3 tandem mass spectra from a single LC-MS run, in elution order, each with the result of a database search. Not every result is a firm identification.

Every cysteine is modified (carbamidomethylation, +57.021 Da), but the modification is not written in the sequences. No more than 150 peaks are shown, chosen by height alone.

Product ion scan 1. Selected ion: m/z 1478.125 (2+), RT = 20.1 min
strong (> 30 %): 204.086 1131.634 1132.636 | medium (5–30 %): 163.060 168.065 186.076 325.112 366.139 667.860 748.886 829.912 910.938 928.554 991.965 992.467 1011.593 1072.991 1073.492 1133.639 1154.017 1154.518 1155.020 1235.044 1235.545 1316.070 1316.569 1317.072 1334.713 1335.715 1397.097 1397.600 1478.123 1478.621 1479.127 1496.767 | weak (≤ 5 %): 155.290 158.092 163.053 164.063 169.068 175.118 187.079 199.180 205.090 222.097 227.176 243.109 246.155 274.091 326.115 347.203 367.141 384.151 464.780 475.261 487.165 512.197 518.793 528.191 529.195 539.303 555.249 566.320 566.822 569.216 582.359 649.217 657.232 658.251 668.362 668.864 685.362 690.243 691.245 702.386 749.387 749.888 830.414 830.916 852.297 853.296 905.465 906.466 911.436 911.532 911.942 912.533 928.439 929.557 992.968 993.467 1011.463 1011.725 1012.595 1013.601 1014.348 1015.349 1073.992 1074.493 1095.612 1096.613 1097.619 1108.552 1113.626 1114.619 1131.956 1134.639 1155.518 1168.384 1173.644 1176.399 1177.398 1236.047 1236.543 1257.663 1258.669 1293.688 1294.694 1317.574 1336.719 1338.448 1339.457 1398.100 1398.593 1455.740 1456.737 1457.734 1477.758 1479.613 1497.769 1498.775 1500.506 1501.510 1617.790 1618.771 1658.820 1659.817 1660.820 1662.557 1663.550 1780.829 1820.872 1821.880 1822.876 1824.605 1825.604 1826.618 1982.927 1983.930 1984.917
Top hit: IILNQTAR, glycosylated (about 2027 Da of glycan, composition uncertain)
Confidence: probable, 90%
Peak annotations:
HexNAc-2H2O oxonium	168.065
HexNAc-2H2O oxonium+i	169.068
y1	175.118
HexNAc-H2O oxonium	186.076
HexNAc-H2O oxonium+i	187.079
a2	199.180
HexNAc oxonium	204.086
HexNAc oxonium+i	205.090
b2	227.176
internal-NQ	243.109
y3	347.203
HexHexNAc oxonium	366.139
HexHexNAc oxonium+i	367.141
Hex2HexNAc oxonium	528.191
Hex2HexNAc oxonium+i	529.195
Y1²⁺	566.320
Y1²⁺+i	566.822
Y2²⁺	667.860
Y2²⁺+i	668.362
Y2²⁺+2i	668.864
Y3²⁺	748.886
Y3²⁺+i	749.387
Y3²⁺+2i	749.888
Y4²⁺	829.912
Y4²⁺+i	830.414
Y4²⁺+2i	830.916
Y5²⁺	910.938
Y5²⁺+i	911.436
Y5²⁺+2i	911.942
Y0	928.554
Y0+i	929.557
Y1	1131.634
Y1+i	1132.636
Y1+2i	1133.639
Y1+3i	1134.639
Y2	1334.713
Y2+i	1335.715
Y2+2i	1336.719
precursor²⁺	1478.123
precursor²⁺+i	1478.621
precursor²⁺+2i	1479.127
Y3	1496.767
Y3+i	1497.769
Y3+2i	1498.775
Y4	1658.820
Y4+i	1659.817
Y4+2i	1660.820
Y5	1820.872
Y5+i	1821.880
Y5+2i	1822.876

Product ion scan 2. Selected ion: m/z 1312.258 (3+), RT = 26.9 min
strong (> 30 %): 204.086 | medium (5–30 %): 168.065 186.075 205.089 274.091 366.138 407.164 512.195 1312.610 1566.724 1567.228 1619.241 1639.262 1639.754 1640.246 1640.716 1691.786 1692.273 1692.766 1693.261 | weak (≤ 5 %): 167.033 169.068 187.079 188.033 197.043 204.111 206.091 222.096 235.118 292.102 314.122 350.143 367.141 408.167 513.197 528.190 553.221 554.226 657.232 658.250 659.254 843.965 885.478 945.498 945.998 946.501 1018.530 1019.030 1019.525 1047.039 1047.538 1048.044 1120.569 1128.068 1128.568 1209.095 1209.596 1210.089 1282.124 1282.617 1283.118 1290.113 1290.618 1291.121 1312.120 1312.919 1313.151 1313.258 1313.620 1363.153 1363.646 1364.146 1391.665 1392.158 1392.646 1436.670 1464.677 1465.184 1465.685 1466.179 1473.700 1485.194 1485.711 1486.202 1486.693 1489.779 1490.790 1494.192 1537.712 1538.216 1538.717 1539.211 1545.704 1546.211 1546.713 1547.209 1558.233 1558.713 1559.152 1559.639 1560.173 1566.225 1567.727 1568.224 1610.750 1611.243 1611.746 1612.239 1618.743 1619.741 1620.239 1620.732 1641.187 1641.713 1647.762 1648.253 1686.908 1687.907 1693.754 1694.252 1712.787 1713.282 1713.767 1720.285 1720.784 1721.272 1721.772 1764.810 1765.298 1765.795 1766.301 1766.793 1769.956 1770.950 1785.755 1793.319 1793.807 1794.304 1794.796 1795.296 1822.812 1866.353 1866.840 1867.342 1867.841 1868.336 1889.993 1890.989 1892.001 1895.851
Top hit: none found

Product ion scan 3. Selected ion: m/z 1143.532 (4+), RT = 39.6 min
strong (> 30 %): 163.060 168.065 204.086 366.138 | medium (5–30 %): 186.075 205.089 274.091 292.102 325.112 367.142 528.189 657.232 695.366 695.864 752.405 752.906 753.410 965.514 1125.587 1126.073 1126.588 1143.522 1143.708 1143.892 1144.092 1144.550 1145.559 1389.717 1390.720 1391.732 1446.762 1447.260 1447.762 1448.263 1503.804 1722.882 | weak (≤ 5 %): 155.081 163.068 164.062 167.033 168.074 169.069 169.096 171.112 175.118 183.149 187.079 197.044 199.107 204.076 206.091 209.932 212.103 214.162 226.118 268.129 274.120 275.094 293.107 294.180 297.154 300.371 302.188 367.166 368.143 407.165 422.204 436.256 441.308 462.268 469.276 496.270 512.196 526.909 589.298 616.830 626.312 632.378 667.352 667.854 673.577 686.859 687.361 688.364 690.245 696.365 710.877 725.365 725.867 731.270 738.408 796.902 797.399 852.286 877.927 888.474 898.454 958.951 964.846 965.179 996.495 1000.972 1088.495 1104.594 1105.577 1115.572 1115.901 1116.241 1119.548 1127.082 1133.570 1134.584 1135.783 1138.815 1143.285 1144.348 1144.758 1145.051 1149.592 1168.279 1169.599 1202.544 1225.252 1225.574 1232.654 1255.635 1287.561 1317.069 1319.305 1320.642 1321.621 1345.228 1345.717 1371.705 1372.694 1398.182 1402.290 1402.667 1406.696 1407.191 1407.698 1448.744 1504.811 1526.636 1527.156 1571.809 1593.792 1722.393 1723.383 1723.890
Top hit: VPTSGFVSLTSGVTGIPTSPVTNLTTR with an N-glycan of about 1882 Da, composition not settled
Confidence: probable, 90%
Peak annotations:
HexNAc-2H2O oxonium	168.065
HexNAc-2H2O oxonium+i	169.069
internal-GI	171.112
y1	175.118
HexNAc-H2O oxonium	186.075
HexNAc-H2O oxonium+i	187.079
internal-PT	199.107
HexNAc oxonium	204.086
HexNAc oxonium+i	205.089
HexNAc oxonium+2i	206.091
NeuAc-H2O oxonium	274.091
NeuAc-H2O oxonium+i	275.094
NeuAc oxonium	292.102
NeuAc oxonium+i	293.107
HexHexNAc oxonium	366.138
HexHexNAc oxonium+i	367.142
HexHexNAc oxonium+2i	368.143
HexHexNAcFuc oxonium	512.196
Hex2HexNAc oxonium	528.189
b6	589.298
HexHexNAcNeuAc oxonium	657.232
b9	888.474
Y1³⁺	964.846
Y1³⁺+i	965.179
Y1³⁺+2i	965.514
b12-H2O	1115.572
b12	1133.570
y11-NH3	1169.599
b13	1232.654
Y0²⁺	1345.228
b15-H2O	1372.694
Y1²⁺	1446.762
Y1²⁺+i	1447.260
Y1²⁺+2i	1447.762
Y1²⁺+3i	1448.263
b16	1503.804
b16+i	1504.811

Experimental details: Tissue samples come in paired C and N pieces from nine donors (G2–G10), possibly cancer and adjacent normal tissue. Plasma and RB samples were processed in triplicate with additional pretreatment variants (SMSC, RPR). Cleavage enzyme: trypsin. Tandem mass spectra were obtained by HCD.